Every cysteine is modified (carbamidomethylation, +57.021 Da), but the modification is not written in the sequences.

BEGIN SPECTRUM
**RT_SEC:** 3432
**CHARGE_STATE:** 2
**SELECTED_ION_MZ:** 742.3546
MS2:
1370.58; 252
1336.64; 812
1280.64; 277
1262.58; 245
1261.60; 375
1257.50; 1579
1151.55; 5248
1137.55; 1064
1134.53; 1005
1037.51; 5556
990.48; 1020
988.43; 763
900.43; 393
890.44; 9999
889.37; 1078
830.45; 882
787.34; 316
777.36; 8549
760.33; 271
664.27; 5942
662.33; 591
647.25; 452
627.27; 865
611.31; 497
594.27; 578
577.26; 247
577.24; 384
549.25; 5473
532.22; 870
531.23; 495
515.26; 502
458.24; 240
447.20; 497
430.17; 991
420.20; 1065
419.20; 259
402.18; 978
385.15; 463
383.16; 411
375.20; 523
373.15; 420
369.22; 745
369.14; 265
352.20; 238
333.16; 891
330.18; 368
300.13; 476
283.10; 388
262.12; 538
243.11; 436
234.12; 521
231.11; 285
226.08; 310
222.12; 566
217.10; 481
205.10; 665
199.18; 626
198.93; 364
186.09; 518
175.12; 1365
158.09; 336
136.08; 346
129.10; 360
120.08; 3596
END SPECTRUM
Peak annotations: 175.12 (y1+); 420.20 (y3+); 549.25 (y4+); 664.27 (y5+); 777.36 (y6+); 890.44 (y7+); 1037.51 (y8+); 1151.55 (y9+); 1336.64 (y11+); 205.10 (b2+); 333.16 (b3+); 447.20 (b4+); 594.27 (b5+); 158.09 (y1-NH3+); 531.23 (y4-H2O+); 532.22 (y4-NH3+); 647.25 (y5-NH3+); 760.33 (y6-NH3+); 1134.53 (y9-NH3+); 1261.60 (y10-H2O+); 1262.58 (y10-NH3+); 430.17 (b4-NH3+); 577.24 (b5-NH3+); 419.20 (a4+); 186.09 (int GQ); 234.12 (int NF-CO); 243.11 (int QN); 262.12 (int NF); 300.13 (int GQN); 375.20 (int NFL); 120.08 (imm. F)
Potential peptides: {"FGQNFLIDENMR": 0.99}
Modified residues: none
Chemical formula: C65H98N18O20S
Precursor mass error: +1.4 ppm
Backbone bonds with an ion: 10 of 11
Measured neutral mass: 1482.695 Da

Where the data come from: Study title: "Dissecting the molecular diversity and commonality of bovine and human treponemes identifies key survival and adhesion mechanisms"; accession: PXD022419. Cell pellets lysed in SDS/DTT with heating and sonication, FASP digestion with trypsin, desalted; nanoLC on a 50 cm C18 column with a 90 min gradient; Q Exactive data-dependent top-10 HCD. Sample details: organism: Treponema phagedenis; material: cell pellet. Proteolytic enzyme: trypsin. The mass spectrometer used for acquisition was Q Exactive.